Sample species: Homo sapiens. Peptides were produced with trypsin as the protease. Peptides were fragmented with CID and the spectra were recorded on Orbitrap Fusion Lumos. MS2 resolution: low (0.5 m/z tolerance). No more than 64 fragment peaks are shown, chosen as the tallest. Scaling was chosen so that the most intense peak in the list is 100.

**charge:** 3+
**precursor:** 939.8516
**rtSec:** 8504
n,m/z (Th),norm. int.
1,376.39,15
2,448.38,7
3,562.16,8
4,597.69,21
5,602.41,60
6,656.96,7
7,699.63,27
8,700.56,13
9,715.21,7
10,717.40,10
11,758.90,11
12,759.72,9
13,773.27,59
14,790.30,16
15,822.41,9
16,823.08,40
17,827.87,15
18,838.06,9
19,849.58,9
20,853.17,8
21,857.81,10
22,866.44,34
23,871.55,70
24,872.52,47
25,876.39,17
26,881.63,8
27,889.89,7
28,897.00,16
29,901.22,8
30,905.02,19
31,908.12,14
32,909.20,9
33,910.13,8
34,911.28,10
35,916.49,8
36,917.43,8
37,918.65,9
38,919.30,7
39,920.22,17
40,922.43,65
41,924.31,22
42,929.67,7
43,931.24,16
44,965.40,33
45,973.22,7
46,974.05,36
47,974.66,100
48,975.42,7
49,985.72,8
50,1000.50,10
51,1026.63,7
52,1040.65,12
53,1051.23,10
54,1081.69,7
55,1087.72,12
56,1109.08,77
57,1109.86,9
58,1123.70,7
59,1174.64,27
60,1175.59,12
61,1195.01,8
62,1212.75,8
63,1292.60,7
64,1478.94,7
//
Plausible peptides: {"[+229.1629]-K[+229.1629]LPNNPAFGFVSSEPGDPEK[+229.1629]": "99%"}
Error: +0.4 ppm | Matched intensity: 46% | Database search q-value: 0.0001 | Protein: Microtubule cross-linking factor 2 (MTCL2, O94964) | Location: 1190-1209 | Order not fixed by the main ion series: K1-N5, F8-G9, P15-G16, P18-E19
Matched peaks: {"376.39": "y1", "602.41": "y3", "717.40": "y4", "871.55": "y6", "1000.50": "y7", "1087.72": "y8", "1174.64": "y9", "897.00": "y15^2+", "562.16": "b6^2+", "597.69": "b7^2+", "699.63": "b9^2+", "773.27": "b10^2+", "822.41": "b11^2+", "866.44": "b12^2+", "974.05": "b14^2+", "1109.08": "b17^2+", "1212.75": "b19-H2O^2+", "872.52": "y6 isotope", "1175.59": "y9 isotope"}